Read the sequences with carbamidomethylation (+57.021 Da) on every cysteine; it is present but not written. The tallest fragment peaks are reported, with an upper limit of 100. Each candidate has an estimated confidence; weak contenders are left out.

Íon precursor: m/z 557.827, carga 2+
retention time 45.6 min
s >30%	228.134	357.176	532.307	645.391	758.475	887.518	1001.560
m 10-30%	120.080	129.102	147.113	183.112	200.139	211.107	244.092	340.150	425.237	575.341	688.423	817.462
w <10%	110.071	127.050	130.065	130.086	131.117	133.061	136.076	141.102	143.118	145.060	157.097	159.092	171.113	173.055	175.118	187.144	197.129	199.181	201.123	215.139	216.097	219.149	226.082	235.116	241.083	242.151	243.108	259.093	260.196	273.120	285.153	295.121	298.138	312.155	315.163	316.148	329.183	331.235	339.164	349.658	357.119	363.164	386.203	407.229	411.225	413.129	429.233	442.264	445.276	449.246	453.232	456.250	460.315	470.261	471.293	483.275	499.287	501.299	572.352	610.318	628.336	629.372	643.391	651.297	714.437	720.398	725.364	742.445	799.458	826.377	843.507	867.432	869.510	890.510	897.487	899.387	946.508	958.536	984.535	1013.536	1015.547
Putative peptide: INEILSNALK
Certainty: 99%
Molecular formula: C49H87N13O16
Share of listed intensity explained: 66%
Cleavages seen: 9 of 9
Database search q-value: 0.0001
Protein: Heterogeneous nuclear ribonucleoprotein M (HNRNPM, P52272)
Organism: Homo sapiens
Neutral mass: 1113.639 Da
Annotated peaks: 129.10 -> y1-H2O, 130.09 -> y1-NH3, 147.11 -> y1, 183.11 -> int(LS-H2O), 200.14 -> a2, 201.12 -> int(LS), 211.11 -> b2-NH3, 216.10 -> int(NE-CO), 226.08 -> int(NE-H2O), 228.13 -> b2, 244.09 -> int(NE), 260.20 -> y2, 273.12 -> int(SNA), 315.16 -> int(LSN), 329.18 -> a3, 331.24 -> y3, 339.16 -> b3-H2O, 340.15 -> b3-NH3, 357.18 -> b3, 386.20 -> int(LSNA), 442.26 -> a4, 445.28 -> y4, 453.23 -> b4-NH3, 470.26 -> b4, 532.31 -> y5, 645.39 -> y6, 758.48 -> y7, 869.51 -> y8-H2O, 887.52 -> y8, 984.54 -> y9-NH3, 1001.56 -> y9
Apparently also in the isolation window: VGDTLNLNLR/2 at m/z 557.81, with 157.10 -> b2, 175.12 -> y1, 629.37 -> y5, 843.51 -> y7, 958.54 -> y8, 1015.55 -> y9

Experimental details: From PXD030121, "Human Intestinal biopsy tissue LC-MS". The sample was taken from Homo sapiens. The sample: material: colon biopsy tissue; clinical group: severe ulcerative colitis; treatment: none (no infliximab history). Protein digestion was performed with trypsin. Spectra were recorded on Orbitrap Exploris 480 using HCD fragmentation.